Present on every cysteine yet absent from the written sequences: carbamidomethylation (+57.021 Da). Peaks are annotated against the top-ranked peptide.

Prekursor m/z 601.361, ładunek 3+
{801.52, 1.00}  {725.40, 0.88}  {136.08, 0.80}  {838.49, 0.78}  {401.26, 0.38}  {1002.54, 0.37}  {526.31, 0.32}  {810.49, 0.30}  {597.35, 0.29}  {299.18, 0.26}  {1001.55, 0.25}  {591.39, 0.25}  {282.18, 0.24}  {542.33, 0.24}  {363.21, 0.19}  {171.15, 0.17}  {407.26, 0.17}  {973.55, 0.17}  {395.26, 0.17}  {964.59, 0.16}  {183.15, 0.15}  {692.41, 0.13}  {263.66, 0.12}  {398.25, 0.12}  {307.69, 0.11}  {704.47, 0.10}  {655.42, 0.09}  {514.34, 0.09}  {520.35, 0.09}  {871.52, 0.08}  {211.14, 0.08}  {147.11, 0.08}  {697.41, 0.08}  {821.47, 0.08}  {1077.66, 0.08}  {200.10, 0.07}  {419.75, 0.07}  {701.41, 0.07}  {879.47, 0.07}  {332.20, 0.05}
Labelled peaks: 147.11 [y(1)], 407.26 [y(3)], 520.35 [y(4)], 591.39 [y(5)], 704.47 [y(6)], 801.52 [y(7)], 401.26 [y(7)²⁺], 964.59 [y(8)], 1077.66 [y(9)], 398.25 [b(3)], 526.31 [b(4)], 263.66 [b(4)²⁺], 597.35 [b(5)], 299.18 [b(5)²⁺], 725.40 [b(6)], 363.21 [b(6)²⁺], 838.49 [b(7)], 419.75 [b(7)²⁺], 1001.55 [b(8)], 821.47 [b(7)-NH3], 697.41 [a(6)], 810.49 [a(7)], 183.15 [int(PI-CO)], 200.10 [int(QA)], 211.14 [int(PI)], 282.18 [int(PIA)], 332.20 [int(AIF)], 395.26 [int(PIAI)], 542.33 [int(PIAIF)], 655.42 [int(PIAIFI)], 136.08 [Y immonium]
Shortlist:
* RLQQAQLYPIAIFIK | 0.99
PTMs: none
Molecular formula: C86H140N22O20
Monoisotopic mass: 1801.0614 Da
Bonds covered: 11 of 14
Protein match: Disks large homolog 3 (DLG3, Q92796)
Protein positions: 730-744
Taxon: Homo sapiens
Observed mass: 1801.061 Da
Residues the ladder does not order: R1-Q3, F13-I14

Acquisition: This one is from Homo sapiens. Sample conditions: run type: fraction series; strain: MHCC97H; material: cells; health: hepatocellular carcinoma; method: Q Exactive, data-dependent LC-MS/MS; fraction: fraction 23. Ions fragmented via HCD.